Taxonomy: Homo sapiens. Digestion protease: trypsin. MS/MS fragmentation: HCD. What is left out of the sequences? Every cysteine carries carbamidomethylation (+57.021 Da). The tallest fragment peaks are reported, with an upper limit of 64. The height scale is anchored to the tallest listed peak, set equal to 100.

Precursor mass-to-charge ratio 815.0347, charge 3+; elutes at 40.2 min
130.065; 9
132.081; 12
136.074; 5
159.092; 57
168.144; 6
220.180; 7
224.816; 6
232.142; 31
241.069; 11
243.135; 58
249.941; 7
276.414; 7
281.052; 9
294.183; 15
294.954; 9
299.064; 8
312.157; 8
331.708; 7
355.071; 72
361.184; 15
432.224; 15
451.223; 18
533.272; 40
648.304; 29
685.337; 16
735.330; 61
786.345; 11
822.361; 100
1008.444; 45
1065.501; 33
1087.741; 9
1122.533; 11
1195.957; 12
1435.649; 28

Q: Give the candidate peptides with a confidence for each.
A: [Gln->pyro-Glu]-QPLEPHPPGEGPSEWSSDTAEGR
ID confidence: very high

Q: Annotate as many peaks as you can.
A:
- 232.142: y2+
- 361.184: y3+
- 432.224: y4+
- 533.272: y5+
- 648.304: y6+
- 735.330: y7+
- 822.361: y8+
- 1008.444: y9+
- 451.223: b4+
- 685.337: b6+
- 1065.501: b10+
- 1122.533: b11+
- 1435.649: b14+
- 294.183: a3+
- 243.135: int(LE)
- 159.092: imm. W

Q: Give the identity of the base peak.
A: That's y8+ at m/z 822.361, in other words the last 8 residues (SSDTAEGR), charge 1+.

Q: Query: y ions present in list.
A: y2, y3, y4, y5, y6, y7, y8 and y9.

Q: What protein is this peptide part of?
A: E3 ubiquitin-protein ligase RNF43 (RNF43, Q68DV7), residues 733 to 755.

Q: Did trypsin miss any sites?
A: No missed cleavages.